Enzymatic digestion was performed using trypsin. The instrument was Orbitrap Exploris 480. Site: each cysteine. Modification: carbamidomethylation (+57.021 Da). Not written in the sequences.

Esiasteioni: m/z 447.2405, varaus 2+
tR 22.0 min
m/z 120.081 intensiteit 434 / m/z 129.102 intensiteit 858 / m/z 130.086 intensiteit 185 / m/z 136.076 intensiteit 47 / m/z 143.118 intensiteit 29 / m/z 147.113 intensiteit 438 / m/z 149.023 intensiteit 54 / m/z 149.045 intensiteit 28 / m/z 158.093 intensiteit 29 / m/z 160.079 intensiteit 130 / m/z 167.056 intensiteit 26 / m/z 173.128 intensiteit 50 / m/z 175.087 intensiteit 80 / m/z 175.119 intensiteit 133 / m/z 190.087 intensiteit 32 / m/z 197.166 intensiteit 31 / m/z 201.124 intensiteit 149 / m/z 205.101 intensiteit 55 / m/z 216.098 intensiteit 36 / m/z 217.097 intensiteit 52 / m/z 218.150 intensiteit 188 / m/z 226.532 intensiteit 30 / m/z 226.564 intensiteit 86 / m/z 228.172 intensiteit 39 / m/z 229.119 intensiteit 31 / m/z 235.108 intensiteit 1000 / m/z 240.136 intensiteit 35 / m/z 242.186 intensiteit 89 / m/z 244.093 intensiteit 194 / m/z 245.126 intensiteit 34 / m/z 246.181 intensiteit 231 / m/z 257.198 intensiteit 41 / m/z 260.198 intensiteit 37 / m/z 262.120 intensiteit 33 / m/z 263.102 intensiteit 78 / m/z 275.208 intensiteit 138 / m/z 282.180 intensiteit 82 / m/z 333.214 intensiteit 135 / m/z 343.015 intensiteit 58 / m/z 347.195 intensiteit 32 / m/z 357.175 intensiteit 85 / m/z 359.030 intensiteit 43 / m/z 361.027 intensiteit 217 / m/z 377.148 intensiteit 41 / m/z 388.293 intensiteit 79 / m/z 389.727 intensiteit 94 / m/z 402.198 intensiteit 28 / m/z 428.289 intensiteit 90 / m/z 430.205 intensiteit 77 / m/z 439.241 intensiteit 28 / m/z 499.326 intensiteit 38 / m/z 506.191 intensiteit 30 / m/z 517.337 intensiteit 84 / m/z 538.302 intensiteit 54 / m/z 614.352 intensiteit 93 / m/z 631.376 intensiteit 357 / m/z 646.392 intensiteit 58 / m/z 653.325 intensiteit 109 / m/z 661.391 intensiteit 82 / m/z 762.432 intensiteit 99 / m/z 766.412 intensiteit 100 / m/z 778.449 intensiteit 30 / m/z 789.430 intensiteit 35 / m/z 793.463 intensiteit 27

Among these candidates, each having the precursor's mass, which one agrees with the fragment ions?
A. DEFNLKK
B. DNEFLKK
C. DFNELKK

C: DFNELKK.

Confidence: near certain
Explained peaks: a2 (235.108), y1-H2O (129.102), y1 (147.113), Imm-F (120.081), y5 (631.376), internal NE (244.093), y1-NH3 (130.086), y2 (275.208), y6²⁺ (389.727), y5-NH3 (614.352), internal LK (242.186), internal NEL (357.175), y4 (517.337), y3 (388.293), b2 (263.102), y2-H2O (257.198), b3 (377.148), y4-H2O (499.326), internal NE-CO (216.098), internal FN (262.120), b4 (506.191), y6 (778.449)